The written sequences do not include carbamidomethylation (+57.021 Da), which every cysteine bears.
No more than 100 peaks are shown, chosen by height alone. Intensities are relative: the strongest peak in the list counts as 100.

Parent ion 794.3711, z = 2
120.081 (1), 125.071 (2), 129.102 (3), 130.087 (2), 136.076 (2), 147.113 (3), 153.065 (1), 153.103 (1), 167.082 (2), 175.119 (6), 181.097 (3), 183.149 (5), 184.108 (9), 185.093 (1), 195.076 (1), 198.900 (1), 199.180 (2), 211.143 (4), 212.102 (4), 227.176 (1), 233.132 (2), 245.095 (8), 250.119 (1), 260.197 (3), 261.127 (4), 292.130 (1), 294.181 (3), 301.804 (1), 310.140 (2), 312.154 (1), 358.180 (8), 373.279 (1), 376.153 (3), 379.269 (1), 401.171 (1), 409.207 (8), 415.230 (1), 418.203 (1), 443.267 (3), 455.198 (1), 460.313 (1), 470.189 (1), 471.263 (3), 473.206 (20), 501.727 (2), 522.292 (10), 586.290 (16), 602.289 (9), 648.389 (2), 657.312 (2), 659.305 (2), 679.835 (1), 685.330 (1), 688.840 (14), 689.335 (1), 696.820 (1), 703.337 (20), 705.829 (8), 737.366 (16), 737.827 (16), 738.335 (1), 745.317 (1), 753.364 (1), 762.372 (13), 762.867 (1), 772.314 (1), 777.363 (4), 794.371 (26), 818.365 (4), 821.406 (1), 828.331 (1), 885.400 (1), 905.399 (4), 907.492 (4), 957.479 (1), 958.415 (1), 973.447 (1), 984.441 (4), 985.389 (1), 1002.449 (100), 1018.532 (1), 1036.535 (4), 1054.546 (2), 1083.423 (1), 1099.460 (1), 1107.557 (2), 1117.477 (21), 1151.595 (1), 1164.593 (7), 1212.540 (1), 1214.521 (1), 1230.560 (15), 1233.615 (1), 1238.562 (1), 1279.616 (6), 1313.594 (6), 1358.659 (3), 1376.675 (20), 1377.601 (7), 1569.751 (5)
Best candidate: LPM(ox)LDPSDTPSGADR (0.99)
Modified residues: oxidation on M3; Calculated monoisotopic mass: 1586.7246 Da; Precursor error: +1.9 ppm; Bonds covered: 11 of 14; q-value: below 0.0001; Protein match: Peptidase A1 domain-containing protein (SMACR_03889, A0A8S8ZQ20); Protein positions: 252-266; Neutral mass: 1586.728 Da
Identified fragments: 167.082: PS-H2O internal | 175.119: y1 | 183.149: a2 | 185.093: PS internal | 211.143: b2 | 233.132: M(ox)L-CO internal | 245.095: PM(ox) internal | 261.127: M(ox)L internal | 294.181: b3-CH4SO | 358.180: b3 | 376.153: M(ox)LD internal | 418.203: y4 | 443.267: a4 | 471.263: b4 | 473.206: PM(ox)LD internal | 501.727: y10²⁺ | 522.292: b5-CH4SO | 586.290: b5 | 602.289: y6 | 685.330: y7-H2O | 703.337: y7 | 705.829: y14-CH4SO²⁺ | 737.827: y14²⁺ | 738.335: y14²⁺ iso1 | 762.372: precursor-CH4SO²⁺ | 762.867: precursor-CH4SO²⁺ iso1 | 794.371: precursor²⁺ | 818.365: y8 | 821.406: b8-CH4SO | 885.400: b8 | 905.399: y9 | 984.441: y10-H2O | 1002.449: y10 | 1099.460: y11-H2O | 1117.477: y11 | 1212.540: y12-H2O | 1230.560: y12 | 1313.594: y13-CH4SO | 1377.601: y13

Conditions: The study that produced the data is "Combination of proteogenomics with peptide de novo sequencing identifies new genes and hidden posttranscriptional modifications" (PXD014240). The biological source of the sample is Sordaria macrospora. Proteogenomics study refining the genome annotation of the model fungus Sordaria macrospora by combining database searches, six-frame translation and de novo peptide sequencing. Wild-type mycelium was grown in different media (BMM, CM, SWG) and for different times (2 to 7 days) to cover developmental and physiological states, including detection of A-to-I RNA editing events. Conditions of this sample: strain: R19027 (wild type); genotype: wild type; genome: PRJNA391581; material: mycelium; time: 7 days; medium: BMM liquid medium; method: trypsin digestion, pH 8. Protease: trypsin.